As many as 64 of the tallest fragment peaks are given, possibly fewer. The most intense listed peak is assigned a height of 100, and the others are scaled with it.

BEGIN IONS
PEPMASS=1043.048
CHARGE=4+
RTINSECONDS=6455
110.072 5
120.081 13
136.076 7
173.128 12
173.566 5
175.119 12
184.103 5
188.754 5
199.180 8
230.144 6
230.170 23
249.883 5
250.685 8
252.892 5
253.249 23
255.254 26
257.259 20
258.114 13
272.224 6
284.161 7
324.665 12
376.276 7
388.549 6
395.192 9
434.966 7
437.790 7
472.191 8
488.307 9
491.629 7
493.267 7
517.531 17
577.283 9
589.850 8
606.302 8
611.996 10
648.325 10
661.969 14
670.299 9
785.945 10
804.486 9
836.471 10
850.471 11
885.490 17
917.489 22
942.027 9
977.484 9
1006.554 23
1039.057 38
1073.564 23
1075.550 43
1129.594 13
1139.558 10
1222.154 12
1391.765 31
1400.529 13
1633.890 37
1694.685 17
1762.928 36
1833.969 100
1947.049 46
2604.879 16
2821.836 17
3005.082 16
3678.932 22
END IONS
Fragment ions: 175.119 = y1 +R, 670.299 = y5, 1139.558 = y10, 577.283 = b3 +[TMT6plex]-AM[Oxidation]E, 648.325 = b4 +A, 977.484 = b7 +ISE, 1391.765 = b9 +GK[TMT6plex], 1633.890 = b11 +LE, 1762.928 = b12 +E, 1833.969 = b13 +A, 917.489 = b13++, 1947.049 = b14 +I, 606.302 = y5-CH4SO, 1075.550 = y10-CH4SO, 1073.564 = b16-NH3++, 136.076 = immonium Y, 230.170 = cleaved tag
Possible identities:
#1 [TMT6plex]-AM[Oxidation]EAISEGK[TMT6plex]LEEAIESLTEAIILNPTSAIM[Oxidation]YANR (90%)
Modifications: a TMT 6/10/11-plex tag on the N-terminus, oxidation on M2, a TMT 6/10/11-plex tag on K9 and oxidation on M30
Elemental formula: C175[13C]8H304N42[15N]2O61S2
Monoisotopic mass: 4168.1689 Da
Share of listed intensity explained: 44%
Backbone bonds with an ion: 11 of 33
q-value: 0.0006

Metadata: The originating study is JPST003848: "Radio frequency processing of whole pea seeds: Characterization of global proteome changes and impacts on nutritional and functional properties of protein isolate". Taxonomy: Lathyrus oleraceus subsp. oleraceus. The protease used was trypsin. Instrument: Q Exactive.